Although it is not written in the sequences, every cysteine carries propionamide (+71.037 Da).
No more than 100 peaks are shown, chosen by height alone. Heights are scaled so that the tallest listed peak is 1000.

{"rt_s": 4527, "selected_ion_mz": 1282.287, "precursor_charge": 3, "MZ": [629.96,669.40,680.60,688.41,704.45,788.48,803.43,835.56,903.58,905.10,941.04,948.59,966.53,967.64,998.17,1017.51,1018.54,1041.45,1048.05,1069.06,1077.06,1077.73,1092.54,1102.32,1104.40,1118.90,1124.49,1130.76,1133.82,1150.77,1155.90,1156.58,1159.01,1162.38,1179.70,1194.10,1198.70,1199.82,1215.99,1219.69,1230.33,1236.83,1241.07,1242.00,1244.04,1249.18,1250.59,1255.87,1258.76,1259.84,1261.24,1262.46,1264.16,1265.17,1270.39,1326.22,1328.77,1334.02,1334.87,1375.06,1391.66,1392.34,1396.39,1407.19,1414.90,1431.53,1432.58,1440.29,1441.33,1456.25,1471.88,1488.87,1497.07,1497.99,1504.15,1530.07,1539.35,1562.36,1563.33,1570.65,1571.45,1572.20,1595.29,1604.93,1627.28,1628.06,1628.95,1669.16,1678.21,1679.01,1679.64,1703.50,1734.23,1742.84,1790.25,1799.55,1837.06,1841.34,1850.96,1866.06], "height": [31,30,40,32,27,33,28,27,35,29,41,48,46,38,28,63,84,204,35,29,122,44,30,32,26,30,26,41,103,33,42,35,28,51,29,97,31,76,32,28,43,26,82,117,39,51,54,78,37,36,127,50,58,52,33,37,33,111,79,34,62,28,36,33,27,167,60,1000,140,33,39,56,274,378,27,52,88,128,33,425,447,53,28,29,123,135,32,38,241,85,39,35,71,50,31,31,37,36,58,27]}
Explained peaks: 704.45 -> y6 | 803.43 -> y7 +V | 1017.51 -> y9 +DV | 1258.76 -> y11 +KI | 998.17 -> y17 2+ | 1041.45 -> y18 2+ +S | 1077.06 -> y19 2+ +A | 1133.82 -> y20 2+ +I | 1242.00 -> y22 2+ +SE | 1334.02 -> y24 2+ +NA | 1391.66 -> y25 2+ +D | 1440.29 -> y26 2+ +P | 1497.07 -> y27 2+ +N | 1570.65 -> y28 2+ +M(ox) | 1627.28 -> y29 2+ +I | 1678.21 -> y30 2+ +T | 966.53 -> b8 | 1850.96 -> b17 | 1571.45 -> b28 2+ | 1431.53 -> y26-H2O 2+ or y26-NH3 2+ | 1259.84 -> y11 isotope
Possible peptides:
#1 FTIETIM(ox)NPDNASEIASN(deam)YEDITKIDVVNDNTIK [50%]
#2 anything else [50%]

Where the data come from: Derived from Clostridioides difficile 630. The sample: strain: 630Δerm; material: cells; extract: cytosolic protein fraction; medium: brain heart infusion (BHI) complex medium; time: late exponential phase; internal standard: 15N-labelled cells grown on 15N-CDCM. Digestion enzyme: trypsin. For these measurements the instrument was LTQ Orbitrap Velos and fragmentation was done by CID. The fragment scans are low resolution (about ±0.5 m/z).